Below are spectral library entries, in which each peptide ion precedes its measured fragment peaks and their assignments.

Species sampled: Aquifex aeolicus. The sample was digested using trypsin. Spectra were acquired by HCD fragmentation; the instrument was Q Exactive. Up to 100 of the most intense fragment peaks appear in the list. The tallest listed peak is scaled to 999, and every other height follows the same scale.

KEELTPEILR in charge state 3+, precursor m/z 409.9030
BEGIN PEAKS
895.471=69
785.407=27
732.419=33
710.372=40
704.388=43
692.403=58
627.381=999 = y5
611.296=94
610.359=58 = y5-NH3
601.319=165 = b5
592.363=39
591.336=37
590.326=35
583.308=223 = b5-H2O
573.329=87
565.296=58
557.298=67
556.307=49
530.330=676 = y4
519.301=77
518.308=129
516.768=39
512.320=216 = y4-H2O
501.751=28
500.271=350 = b4
484.247=25
483.257=44
482.263=75 = b4-H2O
472.278=63 = a4
470.227=61
464.249=26
454.269=40
444.292=25
401.286=594 = y3
397.168=31
388.256=103
387.186=190 = b3
372.176=72 = EEL internal
371.237=62
369.177=74 = b3-H2O
366.719=51
359.194=62 = a3
354.168=34 = EEL-H2O internal
341.185=60
340.186=85 = PEI internal
331.206=59
326.686=37
326.172=33
324.156=27
323.172=31
314.195=775 = y5^2
310.176=35
305.190=136 = y5-H2O^2
303.212=39
294.180=35
293.156=28
292.651=67 = b5-NH3^2
288.203=208 = y2
278.160=81
276.156=34
272.171=95
271.176=102 = y2-NH3
260.197=83
259.093=60 = EE internal
258.145=147 = b2
251.150=29
249.158=33
243.133=47 = EL internal
241.118=49 = b2-NH3
240.134=120 = b2-H2O
235.143=39
235.120=61
233.165=46
232.140=49
230.149=28 = a2
227.175=60 = IL internal
227.103=282 = PE internal
225.123=31 = EL-H2O internal
218.149=75
217.082=35
215.139=60 = LT internal
213.123=41
201.123=112
200.141=32
199.180=117 = IL-CO internal
199.108=200 = TP internal
197.164=77
197.128=56 = LT-H2O internal
187.144=69 = LT-CO internal
187.108=47
185.164=29
185.128=113
183.112=33
177.103=24
175.119=365 = y1
169.133=35
167.117=62
158.093=62 = y1-NH3
157.133=53
155.080=27
END PEAKS
Posterior probability: 0.99

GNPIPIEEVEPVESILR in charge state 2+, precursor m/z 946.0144
BEGIN PEAKS
1622.891=14 = y14
1509.814=999 = y13
1492.798=16 = y13-NH3
1491.814=12 = y13-H2O
1413.791=30
1412.769=33 = y12
1349.649=19
1348.632=15
1299.673=124 = y11
1297.633=12
1282.670=12
1260.615=12
1170.638=62 = y10
1152.607=13
1149.604=12
1135.597=13
1041.596=75 = y9
1036.534=22
1001.489=21
1000.985=15
1000.499=23
999.504=17
972.533=15
942.526=102 = y8
843.487=11
813.482=160 = y7
755.410=121 = y13^2
712.364=24
698.350=10
697.337=38 = PIEEVE internal
669.345=10
617.357=10 = y5
568.297=37 = PIEEV internal
502.248=12
488.319=31 = y4
469.231=52 = PIEE internal
462.235=11 = b5-NH3
395.142=10
393.142=11
382.208=90 = b4
365.182=46 = b4-NH3
354.213=180 = a4
340.187=41 = PIE internal
337.186=27
269.124=413 = b3
252.098=22 = b3-NH3
241.129=111 = a3
240.134=54
230.077=12
227.102=11 = EP internal
215.139=32
211.144=94 = PI internal
199.181=15
187.144=32
183.149=303 = PI-CO internal
175.118=34 = y1
172.072=90 = b2
155.081=10
END PEAKS
Posterior probability: 0.98

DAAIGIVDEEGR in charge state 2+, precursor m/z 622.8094
BEGIN PEAKS
1033.518=207
1018.510=40
1016.527=100
988.504=59
987.515=162 = y9
969.529=91
934.461=103
916.438=41
904.463=37
903.448=104
886.461=37
874.424=999 = y8
871.440=41
870.457=78
817.400=135 = y7
805.420=90
799.401=36 = y7-H2O
774.400=80
704.319=374 = y6
660.361=34
658.376=67
614.323=35
606.259=50
605.245=172 = y5
559.311=215
517.266=39
490.228=157 = y4
435.041=31
428.215=101 = b5
376.154=44
371.192=30 = b4
357.178=40
341.218=51
315.130=61
312.155=51
300.155=50
276.156=35
259.074=30
258.145=35
258.137=47
258.108=676 = b3
244.165=28
243.134=62
242.151=47 = AIG internal
232.139=61 = y2
229.118=65
228.134=91
219.116=37
213.160=235 = IV internal
213.087=116
201.123=120
200.139=204
199.179=30
199.144=54
199.108=38
187.107=37
187.071=474 = b2
185.164=235 = IV-CO internal
185.128=30 = AI internal
183.113=50
175.118=72 = y1
171.272=31
171.148=35
171.112=53 = IG internal
169.133=34
159.076=118 = a2
157.133=84 = AI-CO internal
157.096=27
155.117=38
END PEAKS
Posterior probability: 0.99

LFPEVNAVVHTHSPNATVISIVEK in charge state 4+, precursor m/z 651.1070
BEGIN PEAKS
1258.693=75
1257.705=125 = y12
1170.667=173 = y11
1114.579=180
1090.642=136
1076.531=140
1074.580=127
1073.597=127
1059.082=185
1058.564=211
1058.078=117 = y20^2
1057.553=127 = b20^2
1008.547=132 = y19^2
1000.543=83
987.534=104
977.566=143
961.538=179
918.972=116
916.482=107
911.527=104
892.510=114
889.540=75
888.524=164
887.485=191
870.912=147
866.472=98 = y16^2
863.477=106
857.477=91 = y16-H2O^2
855.488=76
847.439=100
846.445=81
827.921=100
820.393=83
818.915=95
818.434=157
814.486=92
788.503=84
787.490=280 = y7
786.473=80
781.087=334 = y22^3
777.892=97
775.087=130
769.373=276
768.878=224
760.378=127
750.392=98
749.392=82
727.364=143
701.398=220
692.338=100
691.850=84
688.425=456 = y6
658.712=75
588.311=235
586.794=75
586.307=186
581.820=116
575.339=343 = y5
513.259=190
512.925=158
511.248=129 = PEVNA internal
488.306=99 = y4
486.292=76
485.245=165
461.565=151
429.090=167
375.222=138 = y3
359.027=317
355.070=150
326.172=205 = PEV internal
276.155=156 = y2
261.160=238 = b2
260.197=132
258.145=169 = y2-H2O
244.130=112
243.134=127
240.134=101
233.165=999 = a2
229.118=126
228.134=132
227.102=521
217.136=176
215.139=195
213.159=101
211.144=211
201.124=269
200.139=156
199.180=90
199.107=303
197.128=179
187.144=148
185.164=175
185.128=73
183.149=176
175.118=124
173.128=143
171.113=82
169.133=163
161.074=80
159.091=79
END PEAKS
Posterior probability: 0.99